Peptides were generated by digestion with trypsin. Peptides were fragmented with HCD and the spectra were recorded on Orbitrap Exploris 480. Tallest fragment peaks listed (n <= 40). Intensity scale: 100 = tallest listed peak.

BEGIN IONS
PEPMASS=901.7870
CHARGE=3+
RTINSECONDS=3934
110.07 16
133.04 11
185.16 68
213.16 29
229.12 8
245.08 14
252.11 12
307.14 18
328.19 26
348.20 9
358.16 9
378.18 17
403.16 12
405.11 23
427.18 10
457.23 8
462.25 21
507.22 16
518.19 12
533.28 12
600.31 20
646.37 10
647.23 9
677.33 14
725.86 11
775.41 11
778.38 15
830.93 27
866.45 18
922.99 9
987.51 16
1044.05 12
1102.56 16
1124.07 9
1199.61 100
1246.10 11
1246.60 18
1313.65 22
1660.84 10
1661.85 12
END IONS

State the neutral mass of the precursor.
2702.339 Da [(m/z − 1.00728) × 3].

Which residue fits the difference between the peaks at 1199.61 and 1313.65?
The gap amounts to 114.04; the matching residue is asparagine (N) at residue mass 114.04.

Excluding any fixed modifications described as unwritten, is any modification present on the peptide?
Reportable modification: yes; carbamidomethylation on C5 and carbamidomethylation on C23.

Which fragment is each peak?
110.07 imm(H) | 133.04 imm(C(cam)) | 185.16 a2 | 213.16 b2 | 229.12 int LD | 245.08 int DE | 252.11 int HN | 307.14 y2 | 328.19 b3 | 348.20 int PLH | 358.16 int LDE | 378.18 y3 | 403.16 int EC(cam)I | 405.11 int DEC(cam) | 457.23 b4 | 462.25 int PLHN | 507.22 y4 | 518.19 int LDEC(cam) | 600.31 y11 2+ | 677.33 y6 | 725.86 y13 2+ | 778.38 y7 | 830.93 y15 2+ | 866.45 y16 2+ | 922.99 y17 2+ | 987.51 y18 2+ | 1044.05 y19 2+ | 1102.56 y10 | 1124.07 y20 2+ | 1199.61 y11 | 1246.10 y22 2+ | 1246.60 y22 2+ iso1 | 1313.65 y12 | 1660.84 y15 | 1661.85 y15 iso1

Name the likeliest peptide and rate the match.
{"VLDEC(cam)IELAPLHNPPNITGIEAC(cam)K": "99%"}